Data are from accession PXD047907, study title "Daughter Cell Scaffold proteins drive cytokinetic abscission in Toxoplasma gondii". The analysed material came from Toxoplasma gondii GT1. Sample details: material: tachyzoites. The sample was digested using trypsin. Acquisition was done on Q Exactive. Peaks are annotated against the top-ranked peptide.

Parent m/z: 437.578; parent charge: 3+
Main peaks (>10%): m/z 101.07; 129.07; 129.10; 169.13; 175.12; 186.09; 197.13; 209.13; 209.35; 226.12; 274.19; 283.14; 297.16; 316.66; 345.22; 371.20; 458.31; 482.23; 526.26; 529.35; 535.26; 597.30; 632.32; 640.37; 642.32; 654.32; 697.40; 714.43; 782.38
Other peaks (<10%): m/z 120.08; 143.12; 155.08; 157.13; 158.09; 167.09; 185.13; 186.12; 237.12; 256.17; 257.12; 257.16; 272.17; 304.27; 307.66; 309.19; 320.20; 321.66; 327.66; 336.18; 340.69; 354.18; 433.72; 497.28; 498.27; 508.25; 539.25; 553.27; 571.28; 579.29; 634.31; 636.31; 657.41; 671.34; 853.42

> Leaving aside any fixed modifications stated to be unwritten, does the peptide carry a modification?
No, there is none to report.

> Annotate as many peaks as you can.
- 175.12: y1 +R
- 274.19: y2 +V
- 345.22: y3 +A
- 458.31: y4 +L
- 529.35: y5 +A
- 657.41: y6 +Q
- 714.43: y7 +G
- 526.26: b6
- 597.30: b7 +A
- 654.32: b8 +G
- 327.66: b8^2
- 782.38: b9 +Q
- 853.42: b10 +A
- 158.09: y1-NH3
- 257.16: y2-NH3
- 640.37: y6-NH3
- 697.40: y7-NH3
- 497.28: y11-NH3^2
- 283.14: b3-H2O
- 508.25: b6-H2O
- 579.29: b7-H2O
- 636.31: b8-H2O
- 498.27: a6
- 129.07: int(GA)
- 155.08: int(PG)
- 157.13: int(AL-CO)
- 185.13: int(AL)
- 186.09: int(GQ)
- 186.12: int(GK)
- 226.12: int(PGA)
- 256.17: int(ALA)
- 257.12: int(AGQ)
- 297.16: int(PGAA)
- 354.18: int(PGAAG)
- 101.07: immonium Q

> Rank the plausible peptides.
{"DGKPGAAGQALAVR": "secure, 99%"}